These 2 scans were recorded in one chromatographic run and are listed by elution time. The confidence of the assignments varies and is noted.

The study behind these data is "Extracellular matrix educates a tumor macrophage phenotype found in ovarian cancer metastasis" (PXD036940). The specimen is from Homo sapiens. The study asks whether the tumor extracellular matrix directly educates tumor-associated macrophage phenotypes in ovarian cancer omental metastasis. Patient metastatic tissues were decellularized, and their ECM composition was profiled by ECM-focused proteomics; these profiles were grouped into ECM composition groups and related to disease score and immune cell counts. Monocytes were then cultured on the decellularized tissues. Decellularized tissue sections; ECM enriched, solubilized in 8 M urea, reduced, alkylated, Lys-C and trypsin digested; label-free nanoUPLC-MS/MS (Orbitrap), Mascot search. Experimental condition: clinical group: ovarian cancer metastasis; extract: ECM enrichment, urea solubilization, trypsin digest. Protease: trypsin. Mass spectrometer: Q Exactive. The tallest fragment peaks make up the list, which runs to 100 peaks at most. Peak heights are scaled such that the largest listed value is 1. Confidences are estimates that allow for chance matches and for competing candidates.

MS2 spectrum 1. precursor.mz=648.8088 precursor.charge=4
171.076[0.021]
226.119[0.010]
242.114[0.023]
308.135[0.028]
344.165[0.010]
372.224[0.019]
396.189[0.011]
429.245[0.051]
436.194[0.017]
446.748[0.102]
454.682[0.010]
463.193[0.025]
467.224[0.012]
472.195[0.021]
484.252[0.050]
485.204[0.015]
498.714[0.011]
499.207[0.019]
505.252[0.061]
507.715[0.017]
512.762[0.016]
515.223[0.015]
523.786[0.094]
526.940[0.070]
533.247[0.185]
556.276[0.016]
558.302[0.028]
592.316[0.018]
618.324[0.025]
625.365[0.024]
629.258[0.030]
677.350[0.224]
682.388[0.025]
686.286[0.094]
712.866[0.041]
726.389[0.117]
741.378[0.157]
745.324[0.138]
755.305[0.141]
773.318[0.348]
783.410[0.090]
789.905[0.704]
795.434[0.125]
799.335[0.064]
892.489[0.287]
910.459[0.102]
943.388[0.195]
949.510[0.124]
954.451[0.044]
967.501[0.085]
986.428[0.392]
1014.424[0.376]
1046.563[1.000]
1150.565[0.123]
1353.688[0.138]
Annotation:
m/z 372.224: y4
m/z 429.245: y5 +G
m/z 625.365: y7 +PV
m/z 682.388: y8 +G
m/z 795.434: y9 +P(+15.99)
m/z 892.489: y10 +P
m/z 446.748: y10(2+)
m/z 949.510: y11 +G
m/z 1046.563: y12 +P
m/z 523.786: y12(2+)
m/z 592.316: y13(2+) +H
m/z 1353.688: y15 +P(+15.99)G
m/z 677.350: y15(2+)
m/z 712.866: y16(2+) +A
m/z 741.378: y17(2+) +G
m/z 789.905: y18(2+) +P
m/z 526.940: y18(3+)
m/z 910.459: y21(2+) +P(+15.99)GA
m/z 515.223: b5
m/z 629.258: b6 +N
m/z 686.286: b7 +G
m/z 773.318: b8 +S
m/z 943.388: b10 +P(+15.99)G
m/z 472.195: b10(2+)
m/z 1014.424: b11 +A
m/z 507.715: b11(2+)
m/z 755.305: b8-H2O
m/z 463.193: b10-H2O(2+)
m/z 498.714: b11-H2O(2+)
m/z 499.207: b11-NH3(2+)
m/z 745.324: a8
m/z 986.428: a11
m/z 171.076: P(+15.99)G internal
m/z 226.119: GAP internal
m/z 242.114: P(+15.99)GA internal
m/z 308.135: P(+15.99)GH internal
m/z 396.189: P(+15.99)GAPG internal
m/z 467.224: P(+15.99)GAPGA internal
m/z 533.247: PGAP(+15.99)GH internal
Suggested sequence: GDRGENGSP(+15.99)GAPGAP(+15.99)GHPGPP(+15.99)GPVGPAGK 0.75

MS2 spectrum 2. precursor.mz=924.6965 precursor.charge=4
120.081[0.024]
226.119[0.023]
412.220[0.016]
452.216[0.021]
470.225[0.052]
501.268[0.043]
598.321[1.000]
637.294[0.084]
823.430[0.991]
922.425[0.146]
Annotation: no ion series assigned
Suggested sequence: unknown